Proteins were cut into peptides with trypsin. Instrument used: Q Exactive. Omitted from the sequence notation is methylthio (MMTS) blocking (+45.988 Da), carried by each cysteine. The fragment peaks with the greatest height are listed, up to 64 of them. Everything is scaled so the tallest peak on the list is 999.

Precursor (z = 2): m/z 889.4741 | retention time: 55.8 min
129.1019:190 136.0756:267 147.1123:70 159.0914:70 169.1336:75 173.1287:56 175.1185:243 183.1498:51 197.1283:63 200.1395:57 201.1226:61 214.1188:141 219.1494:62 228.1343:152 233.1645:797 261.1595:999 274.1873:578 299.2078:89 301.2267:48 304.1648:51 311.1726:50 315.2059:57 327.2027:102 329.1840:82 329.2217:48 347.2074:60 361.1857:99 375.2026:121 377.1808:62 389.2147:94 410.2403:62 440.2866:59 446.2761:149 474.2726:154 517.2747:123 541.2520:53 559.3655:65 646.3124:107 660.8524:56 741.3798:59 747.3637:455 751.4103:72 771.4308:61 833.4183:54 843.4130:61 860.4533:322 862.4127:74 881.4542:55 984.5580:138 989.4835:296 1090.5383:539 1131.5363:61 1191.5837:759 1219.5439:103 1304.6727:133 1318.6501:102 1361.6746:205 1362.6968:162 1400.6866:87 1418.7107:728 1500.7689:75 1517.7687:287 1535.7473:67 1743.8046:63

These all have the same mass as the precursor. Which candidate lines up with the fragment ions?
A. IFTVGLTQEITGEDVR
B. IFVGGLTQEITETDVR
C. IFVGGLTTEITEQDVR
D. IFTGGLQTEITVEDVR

IFVGGLTTEITEQDVR (C).

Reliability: 0.99
Peak assignments: y_1 175.1185; int. VGG 214.1188; int. GGL 228.1343; a_2 233.1645; b_2 261.1595; y_2 274.1873; int. FVG 304.1648; int. VGGL 327.2027; int. GGLT 329.1840; int. FVGG 361.1857; y_3 389.2147; a_5 446.2761; b_5 474.2726; y_4 517.2747; y_5 646.3124; y_6 747.3637; b_8-H2O 771.4308; y_7-NH3 843.4130; y_7 860.4533; y_8 989.4835; y_9 1090.5383; y_10 1191.5837; y_11 1304.6727; y_12 1361.6746; y_13-H2O 1400.6866; y_13 1418.7107; y_14-NH3 1500.7689; y_14 1517.7687